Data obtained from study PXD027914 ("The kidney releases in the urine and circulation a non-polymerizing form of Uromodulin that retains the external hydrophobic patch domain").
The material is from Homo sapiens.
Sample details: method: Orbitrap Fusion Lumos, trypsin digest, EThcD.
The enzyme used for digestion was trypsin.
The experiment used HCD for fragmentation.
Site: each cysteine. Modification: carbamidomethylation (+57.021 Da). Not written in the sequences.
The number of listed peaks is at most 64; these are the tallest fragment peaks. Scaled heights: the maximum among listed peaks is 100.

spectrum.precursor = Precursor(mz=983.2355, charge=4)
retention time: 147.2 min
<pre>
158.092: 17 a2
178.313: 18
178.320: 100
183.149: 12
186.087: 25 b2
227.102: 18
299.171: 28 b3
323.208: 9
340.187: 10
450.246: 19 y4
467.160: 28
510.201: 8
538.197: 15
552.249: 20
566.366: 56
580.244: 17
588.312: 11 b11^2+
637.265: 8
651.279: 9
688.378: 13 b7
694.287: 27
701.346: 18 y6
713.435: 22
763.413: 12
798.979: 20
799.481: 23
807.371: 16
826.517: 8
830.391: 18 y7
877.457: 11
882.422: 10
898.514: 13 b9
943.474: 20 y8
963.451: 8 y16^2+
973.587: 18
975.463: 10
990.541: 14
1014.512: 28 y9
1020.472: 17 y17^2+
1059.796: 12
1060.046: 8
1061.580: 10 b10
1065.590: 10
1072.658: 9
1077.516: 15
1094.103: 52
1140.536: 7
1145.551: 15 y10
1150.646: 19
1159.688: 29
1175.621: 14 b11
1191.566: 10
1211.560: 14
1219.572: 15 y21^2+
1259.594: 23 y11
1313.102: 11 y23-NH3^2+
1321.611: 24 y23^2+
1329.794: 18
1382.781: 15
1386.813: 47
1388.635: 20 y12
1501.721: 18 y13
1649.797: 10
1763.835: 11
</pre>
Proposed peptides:
#1 NAIGGKFPLYNLGFGNNLNYNFLENMALENHGFAR - high
Monoisotopic mass: 3928.9108 Da
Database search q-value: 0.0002
Organism: Homo sapiens